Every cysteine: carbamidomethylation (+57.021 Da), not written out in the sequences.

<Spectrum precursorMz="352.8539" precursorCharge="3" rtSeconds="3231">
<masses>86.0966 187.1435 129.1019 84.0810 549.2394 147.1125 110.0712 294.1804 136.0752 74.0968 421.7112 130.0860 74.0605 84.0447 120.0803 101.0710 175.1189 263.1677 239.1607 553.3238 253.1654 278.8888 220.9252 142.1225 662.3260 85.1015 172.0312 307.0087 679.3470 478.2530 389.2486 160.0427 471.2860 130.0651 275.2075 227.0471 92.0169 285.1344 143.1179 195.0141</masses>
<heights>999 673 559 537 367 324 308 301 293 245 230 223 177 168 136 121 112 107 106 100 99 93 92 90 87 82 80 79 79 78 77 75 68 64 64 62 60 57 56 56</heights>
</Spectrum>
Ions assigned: Imm-L/I 86.0966; a2 187.1435; y1-H2O 129.1019; Imm-K-NH3 84.0810; int. YNRD 549.2394; y1 147.1125; y2 294.1804; Imm-Y 136.0752; y6++ 421.7112; y1-NH3 130.0860; y1++ 74.0605; Imm-F 120.0803; y5-NH3 662.3260; y5 679.3470; y7++ 478.2530
Leading candidate: TIYNRDFK
Est. probability: 0.99
Could also be: none close
Modifications: none
Precursor mass error: -0.1 ppm
Explained intensity: 67%
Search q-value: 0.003
Taxon: Homo sapiens
Observed mass: 1055.540 Da

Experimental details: Species in the dataset: Homo sapiens and Mus musculus. Digestion was done with trypsin. The mass spectrometer was Q Exactive.